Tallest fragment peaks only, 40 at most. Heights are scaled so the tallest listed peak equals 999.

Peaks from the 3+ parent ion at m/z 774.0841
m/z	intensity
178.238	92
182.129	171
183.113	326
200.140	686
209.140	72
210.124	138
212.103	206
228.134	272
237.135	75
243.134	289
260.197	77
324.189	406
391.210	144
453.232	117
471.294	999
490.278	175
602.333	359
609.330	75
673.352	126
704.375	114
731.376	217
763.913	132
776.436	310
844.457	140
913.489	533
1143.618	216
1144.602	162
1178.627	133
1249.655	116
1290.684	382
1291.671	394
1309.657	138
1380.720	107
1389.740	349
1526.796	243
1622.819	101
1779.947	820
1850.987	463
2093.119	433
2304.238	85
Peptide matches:
1. QVLEAPGVHVFGELLEMPNIK, probability 99%
Chemical formula: C106H170N26O30S | Mass error: +0.3 ppm | Explained intensity: 81% | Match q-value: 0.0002 | Neutral mass: 2319.230 Da | Residues whose order the peaks leave open: Q1-V2, L3-E4, P6-V8, G12-L14, P18-N19, I20-K21
Peak identities:
m/z 200.14: a2
m/z 209.14: internal-VH-28
m/z 210.12: b2-18
m/z 212.10: internal-PN
m/z 228.13: b2
m/z 237.14: internal-VH
m/z 243.13: internal-LE
m/z 260.20: y2
m/z 324.19: b3-17
m/z 391.21: internal-PGVH
m/z 453.23: b4-17
m/z 471.29: y4
m/z 490.28: internal-PGVHV
m/z 602.33: y5
m/z 609.33: b12-17^2
m/z 673.35: b13-18^2
m/z 731.38: y6
m/z 763.91: y13^2
m/z 776.44: b8-18
m/z 844.46: y7
m/z 913.49: b9-18
m/z 1143.62: y10
m/z 1290.68: y11
m/z 1389.74: y12
m/z 1526.80: y13
m/z 1779.95: y16
m/z 1850.99: y17
m/z 2093.12: y19

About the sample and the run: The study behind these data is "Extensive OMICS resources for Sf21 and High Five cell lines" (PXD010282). The study's record names Spodoptera frugiperda and Trichoplusia ni. The sample: strain: High Five; material: cells; extract: tryptic peptides, high pH reversed-phase prefractionated; method: MaxQuant Andromeda peak list, HCD FTMS. The protein sample was treated with trypsin for digestion. Fragment m/z values are singly charged equivalents where a charge could be assigned, and as recorded otherwise.